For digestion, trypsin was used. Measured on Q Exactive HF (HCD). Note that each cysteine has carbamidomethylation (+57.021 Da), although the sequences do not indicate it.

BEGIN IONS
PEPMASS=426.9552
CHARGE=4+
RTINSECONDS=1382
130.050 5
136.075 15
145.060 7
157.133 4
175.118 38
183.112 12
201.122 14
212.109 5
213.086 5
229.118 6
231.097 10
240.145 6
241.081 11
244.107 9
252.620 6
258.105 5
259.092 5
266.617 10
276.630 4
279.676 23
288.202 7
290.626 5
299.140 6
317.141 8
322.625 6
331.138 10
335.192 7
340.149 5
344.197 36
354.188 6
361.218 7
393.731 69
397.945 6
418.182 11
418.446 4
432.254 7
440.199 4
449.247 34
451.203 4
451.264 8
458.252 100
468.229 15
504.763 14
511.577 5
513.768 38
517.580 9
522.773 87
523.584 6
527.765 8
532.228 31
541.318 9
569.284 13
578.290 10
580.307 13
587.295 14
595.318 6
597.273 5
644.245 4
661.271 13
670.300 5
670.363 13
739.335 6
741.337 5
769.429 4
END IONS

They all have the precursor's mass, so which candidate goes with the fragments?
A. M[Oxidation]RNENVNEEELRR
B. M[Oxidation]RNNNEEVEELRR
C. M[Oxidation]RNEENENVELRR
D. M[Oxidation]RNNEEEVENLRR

D.

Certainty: 99%
Fragment matches: {"y1": 175.118, "y4^2+": 279.676, "y5^2+": 344.197, "y6^2+": 393.731, "y7^2+": 458.252, "y8^2+": 522.773, "y9^2+": 587.295, "b3": 418.182, "b4": 532.228, "b4^2+": 266.617, "b5": 661.271, "b5^2+": 331.138, "y4-17": 541.318, "y5-17": 670.363, "y5-18^2+": 335.192, "y6-17": 769.429, "y7-18^2+": 449.247, "y8-18^2+": 513.768, "y9-18^2+": 578.290, "b2-64": 240.145, "b3-64": 354.188, "b4-64": 468.229, "b4-17^2+": 258.105, "b5-64": 597.273, "b5-17": 644.245, "b5-17^2+": 322.625, "internal EV-28": 201.122, "internal EV": 229.118, "internal EE-28": 231.097, "internal EE-18": 241.081, "internal EE": 259.092}